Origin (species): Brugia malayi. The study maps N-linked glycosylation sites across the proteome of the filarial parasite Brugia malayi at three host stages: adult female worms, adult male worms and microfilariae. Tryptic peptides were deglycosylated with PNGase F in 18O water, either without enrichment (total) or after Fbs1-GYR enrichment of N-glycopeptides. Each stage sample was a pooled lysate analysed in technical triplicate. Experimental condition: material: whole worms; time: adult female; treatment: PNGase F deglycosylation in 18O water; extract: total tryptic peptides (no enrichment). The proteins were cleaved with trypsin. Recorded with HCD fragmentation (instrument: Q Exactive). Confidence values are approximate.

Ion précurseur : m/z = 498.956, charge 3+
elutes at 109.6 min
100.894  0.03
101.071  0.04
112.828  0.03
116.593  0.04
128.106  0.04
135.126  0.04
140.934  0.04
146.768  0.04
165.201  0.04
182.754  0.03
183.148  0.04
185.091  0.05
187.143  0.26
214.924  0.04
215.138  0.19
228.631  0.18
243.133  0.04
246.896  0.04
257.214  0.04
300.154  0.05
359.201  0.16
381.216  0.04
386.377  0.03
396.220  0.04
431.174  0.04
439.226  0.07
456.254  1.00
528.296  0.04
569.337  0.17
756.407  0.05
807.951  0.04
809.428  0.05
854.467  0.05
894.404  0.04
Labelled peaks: 359.201 -> y3 | 456.254 -> y4 | 228.631 -> y4++ | 569.337 -> y5 | 854.467 -> y8 | 215.138 -> b2 | 528.296 -> b5 | 756.407 -> b7 | 439.226 -> y4-NH3 | 809.428 -> b8-H2O | 187.143 -> a2 | 185.091 -> internal PS | 243.133 -> internal LE | 300.154 -> internal ALD
Leading candidate: TLLEALDAVIPPSR
Posterior probability: 99%
Alternative assignments: none in contention
Mods: none
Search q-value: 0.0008
From protein: Elongation factor 1-alpha (Bm5195, A0A1I9G191)
Position in protein: 227-240
Taxon: Brugia malayi